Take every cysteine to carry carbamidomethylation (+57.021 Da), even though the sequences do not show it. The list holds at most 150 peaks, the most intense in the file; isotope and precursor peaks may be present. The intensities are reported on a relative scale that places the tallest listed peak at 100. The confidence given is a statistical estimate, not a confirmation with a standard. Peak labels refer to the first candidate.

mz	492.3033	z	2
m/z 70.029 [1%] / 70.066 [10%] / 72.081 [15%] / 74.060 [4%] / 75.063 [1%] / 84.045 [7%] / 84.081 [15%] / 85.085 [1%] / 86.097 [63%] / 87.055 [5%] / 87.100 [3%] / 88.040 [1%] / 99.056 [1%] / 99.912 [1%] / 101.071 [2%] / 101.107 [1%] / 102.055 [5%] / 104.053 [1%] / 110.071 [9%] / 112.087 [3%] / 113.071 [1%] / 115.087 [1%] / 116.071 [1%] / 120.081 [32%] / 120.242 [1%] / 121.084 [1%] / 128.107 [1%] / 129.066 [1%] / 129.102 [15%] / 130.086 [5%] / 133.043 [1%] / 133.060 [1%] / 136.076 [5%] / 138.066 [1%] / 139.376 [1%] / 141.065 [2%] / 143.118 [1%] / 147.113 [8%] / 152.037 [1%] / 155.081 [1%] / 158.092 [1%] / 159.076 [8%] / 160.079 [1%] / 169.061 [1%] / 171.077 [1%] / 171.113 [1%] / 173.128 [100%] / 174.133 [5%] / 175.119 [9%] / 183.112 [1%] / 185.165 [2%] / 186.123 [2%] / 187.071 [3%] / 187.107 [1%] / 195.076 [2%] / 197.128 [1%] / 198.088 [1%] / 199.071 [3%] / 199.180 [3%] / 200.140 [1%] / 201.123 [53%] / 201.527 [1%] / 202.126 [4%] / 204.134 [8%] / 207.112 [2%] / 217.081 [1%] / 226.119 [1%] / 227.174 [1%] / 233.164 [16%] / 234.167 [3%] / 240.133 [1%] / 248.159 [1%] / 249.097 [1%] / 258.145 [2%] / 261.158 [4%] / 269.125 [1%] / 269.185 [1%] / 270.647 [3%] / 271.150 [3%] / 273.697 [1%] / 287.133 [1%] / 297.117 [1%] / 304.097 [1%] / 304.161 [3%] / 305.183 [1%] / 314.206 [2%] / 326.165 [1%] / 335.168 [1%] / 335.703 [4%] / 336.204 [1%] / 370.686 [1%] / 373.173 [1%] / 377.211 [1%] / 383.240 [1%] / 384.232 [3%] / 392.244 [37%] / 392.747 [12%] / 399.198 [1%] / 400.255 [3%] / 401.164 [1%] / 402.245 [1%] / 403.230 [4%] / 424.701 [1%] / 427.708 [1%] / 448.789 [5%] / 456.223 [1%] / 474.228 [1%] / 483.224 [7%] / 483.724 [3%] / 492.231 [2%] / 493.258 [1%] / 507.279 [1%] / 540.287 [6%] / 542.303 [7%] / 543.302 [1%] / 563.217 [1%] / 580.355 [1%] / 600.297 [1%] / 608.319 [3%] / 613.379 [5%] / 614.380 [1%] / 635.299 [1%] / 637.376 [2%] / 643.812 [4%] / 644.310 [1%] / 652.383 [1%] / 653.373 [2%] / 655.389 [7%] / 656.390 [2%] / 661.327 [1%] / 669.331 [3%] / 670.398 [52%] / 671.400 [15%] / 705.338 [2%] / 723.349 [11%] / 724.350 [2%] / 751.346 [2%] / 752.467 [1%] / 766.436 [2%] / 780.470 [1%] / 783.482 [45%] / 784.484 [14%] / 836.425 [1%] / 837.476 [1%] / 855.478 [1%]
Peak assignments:
- 147.113: y1 +K
- 204.134: y2 +G
- 400.255: y4 +PV
- 613.379: y6 +GR
- 670.398: y7 +G
- 335.703: y7^2
- 783.482: y8 +L
- 392.244: y8^2
- 448.789: y9^2 +L
- 201.123: b2 +SL
- 314.206: b3 +L
- 780.470: b8
- 129.102: y1-18
- 130.086: y1-17
- 186.123: y2-18
- 187.107: y2-17
- 653.373: y7-17
- 183.112: b2-18
- 173.128: a2
- 143.118: LG-28 internal
- 171.113: LG internal
- 197.128: PV internal
- 199.180: LL-28 internal
- 227.174: LL internal
- 271.150: GGR internal
- 384.232: LGGR internal
- 70.066: imm(P)
- 72.081: imm(V)
- 84.081: imm(K-17)
- 86.097: imm(L/I)
- 101.107: imm(K)
- 112.087: imm(R-17)
- 85.085: imm(K-17) isotope
- 87.100: imm(L/I) isotope
- 174.133: a2 isotope
- 202.126: b2 isotope
- 336.204: y7^2 isotope
- 392.747: y8^2 isotope
- 614.380: y6 isotope
- 671.400: y7 isotope
- 784.484: y8 isotope
Possible sequences:
* SLLGGRPVGK: 0.99
Calculated mass: 982.5924 Da
Mass error: -0.3 ppm
Share of listed intensity explained: 68%
Bond coverage: 7 of 9
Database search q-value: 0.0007
Protein match: Glutamate/leucine/phenylalanine/valine dehydrogenase family protein (TGGT1_249390, S7W941)
Location: 156-165
Order not fixed by the main ion series: G5-R6, P7-V8

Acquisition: The sample was obtained from Toxoplasma gondii GT1. Toxoplasma gondii tachyzoites with the rhoptry kinase RON13 knocked down were compared with parental parasites. RON4 was immunoprecipitated and analysed by mass spectrometry to study the RON complex. The study aims to show how RON13 affects phosphorylation and invasion. Digestion of the proteins employed trypsin. Tandem mass spectra were obtained on Q Exactive Plus.